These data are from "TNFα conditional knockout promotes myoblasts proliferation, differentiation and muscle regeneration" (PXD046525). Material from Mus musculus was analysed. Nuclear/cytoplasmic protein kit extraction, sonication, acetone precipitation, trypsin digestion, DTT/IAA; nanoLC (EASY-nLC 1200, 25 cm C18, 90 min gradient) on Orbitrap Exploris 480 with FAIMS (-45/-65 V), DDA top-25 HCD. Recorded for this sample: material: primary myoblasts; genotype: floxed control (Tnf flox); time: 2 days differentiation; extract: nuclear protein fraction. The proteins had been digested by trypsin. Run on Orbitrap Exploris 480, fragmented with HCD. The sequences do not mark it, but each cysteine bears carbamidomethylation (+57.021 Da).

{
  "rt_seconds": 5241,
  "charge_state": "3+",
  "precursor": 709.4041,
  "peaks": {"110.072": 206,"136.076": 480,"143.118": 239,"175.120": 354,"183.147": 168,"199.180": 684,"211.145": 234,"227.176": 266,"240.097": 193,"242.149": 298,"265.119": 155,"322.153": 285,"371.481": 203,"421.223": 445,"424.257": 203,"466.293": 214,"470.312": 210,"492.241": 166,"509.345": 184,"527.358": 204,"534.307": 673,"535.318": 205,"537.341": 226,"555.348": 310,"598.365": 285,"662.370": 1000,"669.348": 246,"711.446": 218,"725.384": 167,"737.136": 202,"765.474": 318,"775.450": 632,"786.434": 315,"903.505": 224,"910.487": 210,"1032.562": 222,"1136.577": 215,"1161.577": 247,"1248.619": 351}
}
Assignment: LLGASLPLLSEEQLQLVM[Oxidation]R
Estimated probability: 0.99
Theoretical neutral mass: 2125.1817 Da
Cleavages seen: 13 of 18
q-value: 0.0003
Taxon: Mus musculus
Measured neutral mass: 2125.190 Da
Residues whose order the peaks leave open: G3-L6, P7-L8
Assignments: 175.120 is y1, 183.147 is internal-LP-CO, 199.180 is a2, 211.145 is internal-LP, 227.176 is b2, 242.149 is internal-QL, 322.153 is y2, 421.223 is y3, 424.257 is b5-H2O, 470.312 is y4-CH4SO, 527.358 is a6, 534.307 is y4, 537.341 is b6-H2O, 555.348 is b6, 598.365 is y5-CH4SO, 662.370 is y5, 669.348 is internal-PLLSEE, 765.474 is b8, 775.450 is y6, 786.434 is y13 2+, 903.505 is y7, 1032.562 is y8, 1161.577 is y9, 1248.619 is y10